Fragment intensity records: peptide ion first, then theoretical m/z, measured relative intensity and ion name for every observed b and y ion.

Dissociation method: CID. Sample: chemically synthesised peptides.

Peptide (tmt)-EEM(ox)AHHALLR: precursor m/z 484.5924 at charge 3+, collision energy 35
mass_to_charge 175.119 | intensity 11 | assignment y1
mass_to_charge 288.203 | intensity 4 | assignment y2
mass_to_charge 305.195 | intensity 82 | assignment y5^2
mass_to_charge 359.213 | intensity 7 | assignment b1
mass_to_charge 373.725 | intensity 26 | assignment y6^2
mass_to_charge 401.287 | intensity 24 | assignment y3
mass_to_charge 409.243 | intensity 10 | assignment y7^2
mass_to_charge 422.197 | intensity 32 | assignment b5^2
mass_to_charge 472.324 | intensity 100 | assignment y4
mass_to_charge 488.255 | intensity 6 | assignment b2
mass_to_charge 490.727 | intensity 11 | assignment b6^2
mass_to_charge 526.245 | intensity 22 | assignment b7^2
mass_to_charge 547.282 | intensity 5 | assignment y9^2
mass_to_charge 582.787 | intensity 30 | assignment b8^2
mass_to_charge 609.383 | intensity 99 | assignment y5
mass_to_charge 635.291 | intensity 9 | assignment b3
mass_to_charge 639.329 | intensity 20 | assignment b9^2
mass_to_charge 706.328 | intensity 29 | assignment b4
mass_to_charge 746.442 | intensity 7 | assignment y6
mass_to_charge 817.479 | intensity 1 | assignment y7
mass_to_charge 843.387 | intensity 25 | assignment b5

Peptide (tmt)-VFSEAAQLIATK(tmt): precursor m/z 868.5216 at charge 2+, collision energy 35
mass_to_charge 329.239 | intensity 29 | assignment b1
mass_to_charge 376.276 | intensity 32 | assignment y1
mass_to_charge 476.307 | intensity 28 | assignment b2
mass_to_charge 477.323 | intensity 51 | assignment y2
mass_to_charge 548.361 | intensity 97 | assignment y3
mass_to_charge 563.339 | intensity 20 | assignment b3
mass_to_charge 661.445 | intensity 73 | assignment y4
mass_to_charge 692.382 | intensity 66 | assignment b4
mass_to_charge 763.419 | intensity 69 | assignment b5
mass_to_charge 774.529 | intensity 53 | assignment y5
mass_to_charge 834.456 | intensity 61 | assignment b6
mass_to_charge 902.587 | intensity 39 | assignment y6
mass_to_charge 962.514 | intensity 93 | assignment b7
mass_to_charge 973.624 | intensity 54 | assignment y7
mass_to_charge 1044.661 | intensity 56 | assignment y8
mass_to_charge 1075.599 | intensity 100 | assignment b8
mass_to_charge 1173.704 | intensity 21 | assignment y9
mass_to_charge 1188.683 | intensity 75 | assignment b9
mass_to_charge 1259.720 | intensity 39 | assignment b10
mass_to_charge 1260.736 | intensity 41 | assignment y10
mass_to_charge 1360.767 | intensity 13 | assignment b11
mass_to_charge 1407.804 | intensity 65 | assignment y11

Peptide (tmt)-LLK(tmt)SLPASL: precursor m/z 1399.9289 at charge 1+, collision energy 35
mass_to_charge 456.338 | intensity 6 | assignment b2
mass_to_charge 587.340 | intensity 1 | assignment y6
mass_to_charge 813.596 | intensity 55 | assignment b3
mass_to_charge 900.628 | intensity 65 | assignment b4
mass_to_charge 944.598 | intensity 10 | assignment y7
mass_to_charge 1013.712 | intensity 100 | assignment b5
mass_to_charge 1057.682 | intensity 10 | assignment y8
mass_to_charge 1110.765 | intensity 2 | assignment b6
mass_to_charge 1181.802 | intensity 12 | assignment b7
mass_to_charge 1268.834 | intensity 9 | assignment b8